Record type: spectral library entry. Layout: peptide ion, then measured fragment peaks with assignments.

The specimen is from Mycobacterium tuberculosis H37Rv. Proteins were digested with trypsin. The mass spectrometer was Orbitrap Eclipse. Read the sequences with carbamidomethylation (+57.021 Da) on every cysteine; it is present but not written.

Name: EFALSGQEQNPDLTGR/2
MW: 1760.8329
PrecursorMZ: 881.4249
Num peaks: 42
110.071 6
119.086 31
120.081 9 imm F
124.395 7
125.871 7
126.223 8
129.102 9
136.076 8
157.134 10
175.119 23 y1
181.668 21
231.113 19
232.141 17 y2
249.124 51 a2
259.109 19 b2-H2O
272.162 9 ALS internal
273.120 8 SGQ internal
277.119 41 b2
302.152 12
330.147 23 b3-H2O
333.190 23 y3
348.156 34 b3
446.273 48 y4
453.208 12
614.276 13
617.567 10
658.354 100 y6
772.395 33 y7
900.452 28 y8
1011.487 13 y9-H2O
1029.506 48 y9
1040.453 22
1042.448 15
1158.553 11
1200.483 26
1201.471 14
1202.512 18
1214.574 53 y11
1216.607 19
1227.551 15
1284.560 11
1301.605 79 y12
How sure: 0.99

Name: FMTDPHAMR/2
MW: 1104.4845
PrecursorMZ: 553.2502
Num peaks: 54
110.071 1 imm H
120.072 1
120.081 17 imm F
129.102 1
158.096 2
159.113 2
175.119 7 y1
181.656 2
187.108 1
199.070 1 TD-H2O internal
201.123 1
203.118 40
205.100 1
217.082 1 TD internal
229.119 1
231.113 1
235.119 6 PH internal
240.134 1
251.121 40 a2
257.631 7 y4++
262.624 1
279.117 9 b2
297.153 1
306.158 27 y2
308.162 1
330.111 1 MTD-H2O internal
348.122 1 MTD internal
362.154 2 b3-H2O
363.673 2 y6++
377.197 9 y3
405.192 2 y7-H2O++
414.195 6 y7++
470.710 2 y8-H2O++
477.183 1 b4-H2O
479.716 4 y8++
497.231 1 y4-NH3
514.256 6 y4
521.268 3
544.245 2 precursor-H2O++
593.295 1
594.283 5 y5-NH3
611.308 100 y5
634.352 4
676.335 1
678.867 1
726.333 7 y6
733.417 3
747.354 2
827.382 30 y7
827.565 1
876.436 2
958.421 8 y8
959.437 2
990.514 1
How sure: 0.99